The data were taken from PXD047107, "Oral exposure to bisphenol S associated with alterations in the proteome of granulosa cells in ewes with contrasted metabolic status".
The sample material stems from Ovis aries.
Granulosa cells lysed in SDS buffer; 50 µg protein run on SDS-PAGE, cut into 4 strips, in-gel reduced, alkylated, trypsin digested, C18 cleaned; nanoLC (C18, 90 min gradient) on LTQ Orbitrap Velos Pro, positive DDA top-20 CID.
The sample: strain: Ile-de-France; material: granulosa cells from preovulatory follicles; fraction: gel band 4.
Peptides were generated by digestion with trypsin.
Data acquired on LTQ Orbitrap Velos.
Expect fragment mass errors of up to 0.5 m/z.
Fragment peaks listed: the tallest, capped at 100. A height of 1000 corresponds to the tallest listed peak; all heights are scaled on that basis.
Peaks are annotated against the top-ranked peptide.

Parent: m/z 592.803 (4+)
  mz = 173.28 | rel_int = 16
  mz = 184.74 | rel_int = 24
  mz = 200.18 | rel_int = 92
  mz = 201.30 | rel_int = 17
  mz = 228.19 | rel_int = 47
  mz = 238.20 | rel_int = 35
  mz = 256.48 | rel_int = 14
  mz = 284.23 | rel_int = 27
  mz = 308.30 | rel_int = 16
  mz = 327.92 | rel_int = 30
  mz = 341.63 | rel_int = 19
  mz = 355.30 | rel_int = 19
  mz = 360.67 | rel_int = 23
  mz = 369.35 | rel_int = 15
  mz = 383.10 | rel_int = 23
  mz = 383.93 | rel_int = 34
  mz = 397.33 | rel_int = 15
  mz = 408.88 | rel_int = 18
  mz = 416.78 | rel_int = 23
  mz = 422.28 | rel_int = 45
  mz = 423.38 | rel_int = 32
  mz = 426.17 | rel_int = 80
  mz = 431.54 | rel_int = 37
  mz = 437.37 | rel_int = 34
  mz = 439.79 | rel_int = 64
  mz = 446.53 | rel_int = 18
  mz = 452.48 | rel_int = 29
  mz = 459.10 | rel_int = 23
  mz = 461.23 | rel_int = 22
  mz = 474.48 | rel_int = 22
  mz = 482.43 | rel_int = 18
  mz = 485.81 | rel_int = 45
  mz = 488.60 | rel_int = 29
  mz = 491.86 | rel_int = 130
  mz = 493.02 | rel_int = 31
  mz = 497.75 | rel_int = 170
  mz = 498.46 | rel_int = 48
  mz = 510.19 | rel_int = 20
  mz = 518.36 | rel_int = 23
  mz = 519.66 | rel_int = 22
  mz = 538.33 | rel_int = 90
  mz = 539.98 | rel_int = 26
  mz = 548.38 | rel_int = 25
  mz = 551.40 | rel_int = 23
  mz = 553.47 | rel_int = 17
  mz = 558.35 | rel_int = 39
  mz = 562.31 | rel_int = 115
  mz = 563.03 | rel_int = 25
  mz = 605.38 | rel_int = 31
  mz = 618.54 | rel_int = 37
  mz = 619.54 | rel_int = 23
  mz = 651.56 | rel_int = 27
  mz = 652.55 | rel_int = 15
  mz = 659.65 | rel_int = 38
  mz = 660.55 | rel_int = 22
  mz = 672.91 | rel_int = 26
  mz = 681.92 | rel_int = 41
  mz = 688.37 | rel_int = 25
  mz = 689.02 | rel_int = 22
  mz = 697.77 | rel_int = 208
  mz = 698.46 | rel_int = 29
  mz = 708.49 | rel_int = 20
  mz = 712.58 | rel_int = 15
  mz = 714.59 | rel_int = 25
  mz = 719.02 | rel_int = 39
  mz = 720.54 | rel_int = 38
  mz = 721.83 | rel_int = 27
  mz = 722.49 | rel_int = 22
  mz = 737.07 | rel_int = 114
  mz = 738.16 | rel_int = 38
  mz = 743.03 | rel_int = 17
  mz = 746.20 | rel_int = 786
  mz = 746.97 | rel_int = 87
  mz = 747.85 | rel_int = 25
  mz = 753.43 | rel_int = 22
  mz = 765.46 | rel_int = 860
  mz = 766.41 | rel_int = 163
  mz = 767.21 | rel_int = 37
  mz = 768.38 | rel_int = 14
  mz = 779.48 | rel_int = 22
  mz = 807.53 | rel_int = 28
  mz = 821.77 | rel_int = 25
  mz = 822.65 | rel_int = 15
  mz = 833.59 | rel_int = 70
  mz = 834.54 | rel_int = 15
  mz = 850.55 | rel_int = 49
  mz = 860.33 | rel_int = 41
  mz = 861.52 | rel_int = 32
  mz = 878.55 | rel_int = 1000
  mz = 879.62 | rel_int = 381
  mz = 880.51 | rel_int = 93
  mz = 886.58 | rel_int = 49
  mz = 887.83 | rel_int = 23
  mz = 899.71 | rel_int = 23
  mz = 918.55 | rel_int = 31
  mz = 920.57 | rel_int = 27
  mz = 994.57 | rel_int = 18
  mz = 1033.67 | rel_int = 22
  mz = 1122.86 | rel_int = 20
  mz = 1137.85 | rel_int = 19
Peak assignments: y2 +HK (284.23); y5 +LHA (605.38); y6 +D (720.54); y7 +S (807.53); y8 +L (920.57); y11++ +LSD (618.54); y13++ +GT (697.77); y14++ +P (746.20); y14+++ (497.75); b2 +[Carbamidomethyl]-AV (228.19); b4 +GH (422.28); b7 +LDD (765.46); b8 +L (878.55); y14-H2O++ (737.07); y14-H2O+++ (491.86); a2 (200.18); b7 13C (766.41); b8 13C (879.62)
Plausible peptides:
  [Carbamidomethyl]-AVGHLDDLPGTLSDLSDLHAHK	50%
  AVGH[Carbamidomethyl]LDDLPGTLSDLSDLHAHK	20%